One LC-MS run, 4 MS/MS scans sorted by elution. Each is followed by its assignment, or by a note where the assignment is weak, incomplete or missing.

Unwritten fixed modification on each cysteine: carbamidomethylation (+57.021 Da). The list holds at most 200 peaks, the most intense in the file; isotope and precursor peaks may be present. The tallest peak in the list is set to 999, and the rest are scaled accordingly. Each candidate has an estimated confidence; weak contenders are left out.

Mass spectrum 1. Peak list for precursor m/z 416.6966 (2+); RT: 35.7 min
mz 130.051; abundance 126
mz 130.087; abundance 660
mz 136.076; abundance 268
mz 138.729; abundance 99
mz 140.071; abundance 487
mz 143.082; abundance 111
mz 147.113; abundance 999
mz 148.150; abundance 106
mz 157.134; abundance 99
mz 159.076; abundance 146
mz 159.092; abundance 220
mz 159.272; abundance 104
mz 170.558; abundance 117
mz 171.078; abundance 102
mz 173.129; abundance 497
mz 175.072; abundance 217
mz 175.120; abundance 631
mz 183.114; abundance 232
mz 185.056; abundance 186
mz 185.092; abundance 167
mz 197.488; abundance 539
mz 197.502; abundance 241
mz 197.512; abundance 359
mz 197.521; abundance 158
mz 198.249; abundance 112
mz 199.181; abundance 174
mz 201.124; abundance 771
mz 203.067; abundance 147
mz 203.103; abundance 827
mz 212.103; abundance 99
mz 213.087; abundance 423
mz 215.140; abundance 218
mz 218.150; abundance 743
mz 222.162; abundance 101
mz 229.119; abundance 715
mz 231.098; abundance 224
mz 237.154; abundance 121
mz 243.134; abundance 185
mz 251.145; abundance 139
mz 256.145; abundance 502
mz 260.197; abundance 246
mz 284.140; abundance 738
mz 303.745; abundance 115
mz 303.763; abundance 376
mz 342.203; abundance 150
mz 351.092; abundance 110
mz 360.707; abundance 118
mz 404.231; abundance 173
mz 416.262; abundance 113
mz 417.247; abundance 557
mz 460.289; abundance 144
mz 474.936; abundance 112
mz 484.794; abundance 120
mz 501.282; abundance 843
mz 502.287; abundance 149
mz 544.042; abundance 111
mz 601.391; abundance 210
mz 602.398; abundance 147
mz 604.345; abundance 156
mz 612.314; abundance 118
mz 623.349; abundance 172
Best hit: no confident match

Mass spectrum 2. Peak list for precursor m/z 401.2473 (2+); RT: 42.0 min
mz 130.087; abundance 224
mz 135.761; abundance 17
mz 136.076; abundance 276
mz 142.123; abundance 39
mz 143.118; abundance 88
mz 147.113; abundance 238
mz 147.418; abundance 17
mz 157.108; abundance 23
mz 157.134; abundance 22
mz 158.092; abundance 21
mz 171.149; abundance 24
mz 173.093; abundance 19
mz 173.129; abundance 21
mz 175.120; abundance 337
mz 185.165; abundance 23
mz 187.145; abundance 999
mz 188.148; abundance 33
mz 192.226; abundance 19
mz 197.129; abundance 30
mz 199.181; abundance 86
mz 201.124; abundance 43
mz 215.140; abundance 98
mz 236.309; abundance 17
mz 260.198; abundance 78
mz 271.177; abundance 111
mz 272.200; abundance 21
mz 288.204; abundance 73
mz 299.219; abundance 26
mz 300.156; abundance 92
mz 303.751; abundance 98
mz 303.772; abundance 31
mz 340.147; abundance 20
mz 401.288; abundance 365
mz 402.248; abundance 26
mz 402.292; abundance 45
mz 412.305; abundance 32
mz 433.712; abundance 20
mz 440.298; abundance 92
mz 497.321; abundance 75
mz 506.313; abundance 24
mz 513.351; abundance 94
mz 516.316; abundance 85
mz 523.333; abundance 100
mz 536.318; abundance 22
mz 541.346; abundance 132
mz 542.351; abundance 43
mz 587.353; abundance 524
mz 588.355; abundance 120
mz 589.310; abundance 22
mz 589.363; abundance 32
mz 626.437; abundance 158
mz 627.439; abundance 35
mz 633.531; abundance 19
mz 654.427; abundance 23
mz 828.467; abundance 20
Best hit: TIADIIR (0.65)
Ion assignments: [(157.108, "y1-H2O"), (158.092, "y1-NH3"), (175.120, "y1"), (187.145, "a2"), (188.148, "a2 iso1"), (197.129, "b2-H2O"), (215.140, "b2"), (271.177, "y2-NH3"), (288.204, "y2"), (300.156, "IAD internal"), (516.316, "y4"), (587.353, "y5"), (588.355, "y5 iso1"), (589.363, "y5 iso2")]

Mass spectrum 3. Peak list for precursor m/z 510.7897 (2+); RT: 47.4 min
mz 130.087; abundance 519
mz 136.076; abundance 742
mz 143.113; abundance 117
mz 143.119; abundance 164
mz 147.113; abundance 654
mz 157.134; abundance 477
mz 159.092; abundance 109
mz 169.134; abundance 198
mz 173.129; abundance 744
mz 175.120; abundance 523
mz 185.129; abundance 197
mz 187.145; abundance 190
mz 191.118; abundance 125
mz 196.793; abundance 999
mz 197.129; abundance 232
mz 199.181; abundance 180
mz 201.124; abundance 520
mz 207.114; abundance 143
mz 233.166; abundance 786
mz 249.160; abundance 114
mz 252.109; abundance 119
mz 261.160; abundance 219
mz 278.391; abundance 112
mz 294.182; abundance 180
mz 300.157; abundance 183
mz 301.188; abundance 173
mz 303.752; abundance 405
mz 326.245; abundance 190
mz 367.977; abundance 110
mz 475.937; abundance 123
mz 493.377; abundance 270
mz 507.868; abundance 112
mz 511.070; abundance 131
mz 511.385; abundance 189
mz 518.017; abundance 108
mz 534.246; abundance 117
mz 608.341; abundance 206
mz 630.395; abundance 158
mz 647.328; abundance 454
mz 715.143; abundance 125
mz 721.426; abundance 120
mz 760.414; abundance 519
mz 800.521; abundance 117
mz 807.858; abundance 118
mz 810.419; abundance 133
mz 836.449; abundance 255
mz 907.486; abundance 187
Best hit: IADLGVASFK (0.85) / IFIIQACR (0.05)
The evidence is split between these peptides.
Modifications: none
Precursor error: -0.3 ppm
Bond coverage: 6 of 9
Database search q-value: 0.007
Stretches of unproven order: G5-S8
Ion assignments under the best match: [(130.087, "y1-NH3"), (147.113, "y1"), (157.134, "a2"), (185.129, "b2"), (294.182, "y2"), (300.157, "b3"), (608.341, "y6"), (721.426, "y7"), (836.449, "y8"), (907.486, "y9")]

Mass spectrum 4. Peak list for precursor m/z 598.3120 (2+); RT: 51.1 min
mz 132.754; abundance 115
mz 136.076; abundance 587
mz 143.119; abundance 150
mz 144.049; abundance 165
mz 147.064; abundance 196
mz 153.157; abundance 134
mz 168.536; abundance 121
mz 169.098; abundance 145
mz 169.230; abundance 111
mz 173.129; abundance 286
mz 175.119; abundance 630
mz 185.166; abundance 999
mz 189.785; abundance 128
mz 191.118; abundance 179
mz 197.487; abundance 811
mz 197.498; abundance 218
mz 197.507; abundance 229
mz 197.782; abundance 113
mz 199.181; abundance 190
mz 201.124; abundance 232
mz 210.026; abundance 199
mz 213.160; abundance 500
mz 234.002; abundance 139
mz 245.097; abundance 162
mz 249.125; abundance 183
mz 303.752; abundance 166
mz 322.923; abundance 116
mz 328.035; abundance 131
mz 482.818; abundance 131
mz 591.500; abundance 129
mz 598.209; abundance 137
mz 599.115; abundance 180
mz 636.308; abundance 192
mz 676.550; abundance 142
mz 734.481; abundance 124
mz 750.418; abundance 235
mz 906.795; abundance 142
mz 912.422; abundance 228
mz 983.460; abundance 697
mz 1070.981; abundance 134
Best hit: IVAFENAFER (0.75)
Ion assignments: [(175.119, "y1"), (185.166, "a2"), (213.160, "b2"), (636.308, "y5"), (912.422, "y7"), (983.460, "y8")]

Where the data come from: Source species: Equus caballus. Conditions of this sample: material: dental pulp of cheek tooth; extract: guanidine hydrochloride extract. Protein digestion was performed with trypsin. Acquisition instrument: Q Exactive HF.